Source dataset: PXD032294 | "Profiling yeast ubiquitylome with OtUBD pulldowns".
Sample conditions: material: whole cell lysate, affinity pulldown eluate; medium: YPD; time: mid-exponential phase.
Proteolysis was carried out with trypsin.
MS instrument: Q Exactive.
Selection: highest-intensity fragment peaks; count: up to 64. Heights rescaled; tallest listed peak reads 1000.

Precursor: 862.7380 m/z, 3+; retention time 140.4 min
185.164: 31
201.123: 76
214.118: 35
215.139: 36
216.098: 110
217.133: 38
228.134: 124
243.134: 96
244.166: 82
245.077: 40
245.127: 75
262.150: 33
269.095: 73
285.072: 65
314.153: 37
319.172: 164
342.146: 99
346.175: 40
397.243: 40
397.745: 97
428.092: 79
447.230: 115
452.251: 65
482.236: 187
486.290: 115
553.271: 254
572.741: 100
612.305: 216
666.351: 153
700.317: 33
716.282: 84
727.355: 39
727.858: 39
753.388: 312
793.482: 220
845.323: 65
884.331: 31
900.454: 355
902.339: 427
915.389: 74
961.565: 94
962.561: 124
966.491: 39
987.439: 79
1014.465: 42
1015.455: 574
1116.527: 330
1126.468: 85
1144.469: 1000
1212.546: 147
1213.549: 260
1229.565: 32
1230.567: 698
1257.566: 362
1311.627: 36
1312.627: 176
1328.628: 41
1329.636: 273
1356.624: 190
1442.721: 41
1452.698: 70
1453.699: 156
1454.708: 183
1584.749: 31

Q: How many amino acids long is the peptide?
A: A total of 23 residues.

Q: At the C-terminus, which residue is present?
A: Arginine (R).

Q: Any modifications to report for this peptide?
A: The answer is no.

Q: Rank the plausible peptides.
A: ERADEDEGIEIVNTDFSLAYGSR
Posterior probability: 0.99
Alternative assignments: nothing close

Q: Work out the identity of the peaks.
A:
201.123 → internal-SL
214.118 → internal-VN
215.139 → internal-IE-CO
216.098 → internal-NT
243.134 → internal-IE
245.077 → internal-DE
262.150 → y2
319.172 → y3
482.236 → y4
553.271 → y5
572.741 → b10²⁺
666.351 → y6
716.282 → b6
753.388 → y7
845.323 → b7
884.331 → b8-H2O
900.454 → y8
902.339 → b8
1116.527 → y10
1126.468 → b10-H2O
1144.469 → b10
1213.549 → y11-NH3
1229.565 → a11
1230.567 → y11
1257.566 → b11
1311.627 → y12-H2O
1328.628 → a12
1329.636 → y12
1356.624 → b12
1442.721 → y13